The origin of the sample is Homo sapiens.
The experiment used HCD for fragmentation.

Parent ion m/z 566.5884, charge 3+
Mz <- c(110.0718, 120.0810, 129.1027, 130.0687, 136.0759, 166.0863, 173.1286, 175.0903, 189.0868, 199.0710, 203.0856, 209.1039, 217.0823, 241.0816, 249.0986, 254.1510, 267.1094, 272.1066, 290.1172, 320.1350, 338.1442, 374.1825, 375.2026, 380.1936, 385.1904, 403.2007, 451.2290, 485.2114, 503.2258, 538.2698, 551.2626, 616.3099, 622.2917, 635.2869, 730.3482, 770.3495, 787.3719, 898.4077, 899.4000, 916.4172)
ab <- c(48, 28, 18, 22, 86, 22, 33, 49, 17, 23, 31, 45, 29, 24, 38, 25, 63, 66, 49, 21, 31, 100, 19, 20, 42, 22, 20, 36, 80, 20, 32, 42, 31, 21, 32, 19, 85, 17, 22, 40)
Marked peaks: 110.0718 -> immonium H, 120.0810 -> immonium F, 136.0759 -> immonium Y, 166.0863 -> y1, 175.0903 -> a2, 189.0868 -> SE-CO internal, 199.0710 -> SE-H2O internal, 203.0856 -> b2, 209.1039 -> HA internal, 217.0823 -> SE internal, 249.0986 -> EH-H2O internal, 267.1094 -> EH internal, 272.1066 -> b3-H2O, 290.1172 -> b3, 320.1350 -> EHA-H2O internal, 338.1442 -> EHA internal, 374.1825 -> y3, 380.1936 -> IEH internal, 385.1904 -> b4-H2O, 403.2007 -> b4, 451.2290 -> IEHA internal, 485.2114 -> y4-H2O, 503.2258 -> y4, 616.3099 -> y5, 635.2869 -> b6-H2O, 730.3482 -> y6, 770.3495 -> y7-NH3, 787.3719 -> y7, 898.4077 -> y8-H2O, 916.4172 -> y8
Candidate: MASIYSEEGNIEHAF
Probability correct: 99%
Formula: C74H108N18O26S; Monoisotopic mass: 1696.7403 Da; Error: +1.8 ppm; Cleavages seen: 10 of 14; Source protein: STAM-binding protein (STAMBP, O95630); Order not fixed by the main ion series: M1-A2, Y5-E7, H13-A14